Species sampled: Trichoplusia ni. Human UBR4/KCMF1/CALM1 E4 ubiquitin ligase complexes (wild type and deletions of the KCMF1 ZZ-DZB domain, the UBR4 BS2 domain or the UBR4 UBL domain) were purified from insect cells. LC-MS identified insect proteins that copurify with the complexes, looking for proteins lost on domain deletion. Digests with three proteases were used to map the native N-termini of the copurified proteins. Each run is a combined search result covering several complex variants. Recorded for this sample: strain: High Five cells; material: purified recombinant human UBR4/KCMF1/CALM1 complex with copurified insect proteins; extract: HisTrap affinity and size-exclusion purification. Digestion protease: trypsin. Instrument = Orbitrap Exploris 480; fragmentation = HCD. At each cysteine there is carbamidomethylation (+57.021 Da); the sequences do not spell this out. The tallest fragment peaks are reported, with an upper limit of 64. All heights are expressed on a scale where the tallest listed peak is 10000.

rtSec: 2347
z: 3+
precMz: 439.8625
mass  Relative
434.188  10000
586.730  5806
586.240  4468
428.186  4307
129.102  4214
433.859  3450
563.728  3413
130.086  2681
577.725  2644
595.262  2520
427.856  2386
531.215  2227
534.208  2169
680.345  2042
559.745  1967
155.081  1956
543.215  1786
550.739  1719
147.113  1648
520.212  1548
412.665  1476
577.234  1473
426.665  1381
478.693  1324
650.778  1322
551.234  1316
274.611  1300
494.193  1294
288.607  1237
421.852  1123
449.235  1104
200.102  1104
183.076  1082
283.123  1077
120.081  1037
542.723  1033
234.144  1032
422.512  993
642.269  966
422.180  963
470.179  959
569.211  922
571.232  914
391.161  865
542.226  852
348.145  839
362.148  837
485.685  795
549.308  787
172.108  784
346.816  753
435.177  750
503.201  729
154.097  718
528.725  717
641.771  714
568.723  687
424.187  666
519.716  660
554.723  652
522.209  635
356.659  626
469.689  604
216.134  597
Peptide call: QALNQFESQSK + a calcium ion in place of two protons (+37.947 Da) (site open) [strong, 90%]
Source protein: Cleavage and polyadenylation specificity factor subunit 6 (LOC113500207, A0A7E5W943) | Taxon: Trichoplusia ni
Peak assignments: y1 at 147.113, y2 at 234.144, y4 at 449.235, y8²⁺ at 503.201, y9²⁺ at 559.745, y10²⁺ at 595.262, b2 at 200.102, y1-H2O at 129.102, y1-NH3 at 130.086, y2-H2O at 216.134, y8-H2O²⁺ at 494.193, y9-H2O²⁺ at 550.739, y9-NH3²⁺ at 551.234, b2-NH3 at 183.076, a2 at 172.108, p-H2O³⁺ at 433.859, p-NH3³⁺ at 434.188, immonium F at 120.081